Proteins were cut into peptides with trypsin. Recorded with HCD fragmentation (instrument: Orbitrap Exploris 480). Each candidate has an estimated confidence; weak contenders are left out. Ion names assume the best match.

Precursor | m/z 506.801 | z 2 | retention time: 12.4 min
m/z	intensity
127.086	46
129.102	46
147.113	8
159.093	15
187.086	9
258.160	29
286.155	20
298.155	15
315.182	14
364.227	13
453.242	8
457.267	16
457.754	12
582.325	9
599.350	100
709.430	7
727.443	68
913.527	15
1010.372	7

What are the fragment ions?
- y1 +K, 147.113
- y5, 599.350
- y6 +K, 727.443
- y6²⁺, 364.227
- y7 +W, 913.527
- y7²⁺, 457.267
- b2 +VW, 286.155
- y1-H2O, 129.102
- y5-NH3, 582.325
- a2, 258.160
- int. WK, 315.182
- imm W, 159.093

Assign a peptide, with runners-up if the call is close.
VWKPNLQK 0.99

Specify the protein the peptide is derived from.
Large ribosomal subunit protein bL28 (rpmB, A0A4P9C6C1), residues 28 to 35.

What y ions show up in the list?
y1, y5, y6 and y7.